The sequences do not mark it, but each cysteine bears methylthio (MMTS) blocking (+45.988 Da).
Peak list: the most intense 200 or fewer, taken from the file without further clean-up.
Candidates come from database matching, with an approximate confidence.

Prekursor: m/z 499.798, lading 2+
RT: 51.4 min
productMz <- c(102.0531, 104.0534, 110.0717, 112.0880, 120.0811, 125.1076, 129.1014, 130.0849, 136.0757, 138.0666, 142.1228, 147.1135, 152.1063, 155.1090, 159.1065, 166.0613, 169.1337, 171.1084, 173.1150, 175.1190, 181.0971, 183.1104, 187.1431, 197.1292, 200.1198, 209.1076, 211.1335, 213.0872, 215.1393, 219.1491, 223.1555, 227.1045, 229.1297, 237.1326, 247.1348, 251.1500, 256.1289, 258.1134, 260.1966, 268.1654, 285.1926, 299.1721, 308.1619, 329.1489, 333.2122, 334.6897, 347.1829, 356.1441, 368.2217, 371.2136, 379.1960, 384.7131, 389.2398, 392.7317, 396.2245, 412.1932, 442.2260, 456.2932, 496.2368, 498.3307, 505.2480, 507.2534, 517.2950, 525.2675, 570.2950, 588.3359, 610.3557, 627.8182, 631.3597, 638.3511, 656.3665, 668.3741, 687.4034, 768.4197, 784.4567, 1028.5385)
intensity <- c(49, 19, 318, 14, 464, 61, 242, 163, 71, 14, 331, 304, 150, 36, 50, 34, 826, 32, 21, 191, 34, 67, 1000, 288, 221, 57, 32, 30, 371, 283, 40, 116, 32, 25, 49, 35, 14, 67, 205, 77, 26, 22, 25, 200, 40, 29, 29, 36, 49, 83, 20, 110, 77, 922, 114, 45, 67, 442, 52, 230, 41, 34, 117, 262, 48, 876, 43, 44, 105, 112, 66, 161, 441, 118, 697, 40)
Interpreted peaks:
147.1135	y1 +K
260.1966	y2 +L
389.2398	y3 +E
517.2950	y4 +Q
588.3359	y5 +A
687.4034	y6 +V
784.4567	y7 +P
392.7317	y7^2+
215.1393	b2 +LT
610.3557	b6
129.1014	y1-H2O
130.0849	y1-NH3
197.1292	b2-H2O
187.1431	a2
268.1654	internal PVA
299.1721	internal VAQ
396.2245	internal PVAQ
525.2675	internal PVAQE
638.3511	internal PVAQEL
Candidate: LTPVAQELK (almost certain)
PTMs: none
Chemical formula: C45H79N11O14
Monoisotopic mass: 997.5808 Da
Matched intensity: 52%
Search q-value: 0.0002
Protein match: Apolipoprotein A-I (APOA1, P08250)
Protein positions: 142-150
Taxon: Gallus gallus
Precursor neutral mass: 997.581 Da
Order not shown by the fragments: L1-T2

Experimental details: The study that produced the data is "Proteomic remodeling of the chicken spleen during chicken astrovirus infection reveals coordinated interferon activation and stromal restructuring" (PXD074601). Sample species: Gallus gallus. Conditions of this sample: strain: specific-pathogen-free White Leghorn; material: spleen; time: 4 days post-infection. The sample was digested using trypsin. MS/MS acquired on Q Exactive.